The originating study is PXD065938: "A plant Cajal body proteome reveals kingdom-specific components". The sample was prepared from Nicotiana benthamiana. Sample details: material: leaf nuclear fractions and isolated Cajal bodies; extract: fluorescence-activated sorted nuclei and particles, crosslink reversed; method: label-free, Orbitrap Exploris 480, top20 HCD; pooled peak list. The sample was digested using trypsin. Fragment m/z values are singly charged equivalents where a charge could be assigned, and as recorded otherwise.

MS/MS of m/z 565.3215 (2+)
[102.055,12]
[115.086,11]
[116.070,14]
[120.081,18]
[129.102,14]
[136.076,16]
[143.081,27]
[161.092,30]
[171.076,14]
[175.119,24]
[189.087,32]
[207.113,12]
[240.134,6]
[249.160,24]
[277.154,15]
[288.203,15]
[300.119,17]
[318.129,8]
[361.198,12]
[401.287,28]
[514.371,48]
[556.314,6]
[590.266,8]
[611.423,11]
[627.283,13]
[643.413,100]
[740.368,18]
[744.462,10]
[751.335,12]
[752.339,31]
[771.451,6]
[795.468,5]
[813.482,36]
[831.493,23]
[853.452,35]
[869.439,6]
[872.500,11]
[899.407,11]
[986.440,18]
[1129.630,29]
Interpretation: EKTC[Carbamidomethyl]PLLLR, 99%
Mods: carbamidomethylation on C4 | Molecular formula: C49H88N14O14S | Precursor error: -3.6 ppm | Intensity explained: 25% | Bonds covered: 7 of 8 | Measured neutral mass: 1128.628 Da
Fragment annotation: 102.055: a1; 175.119: y1; 240.134: b2-H2O; 288.203: y2; 401.287: y3; 514.371: y4; 556.314: precursor-H2O++; 611.423: y5; 771.451: y6; 872.500: y7; 1129.630: precursor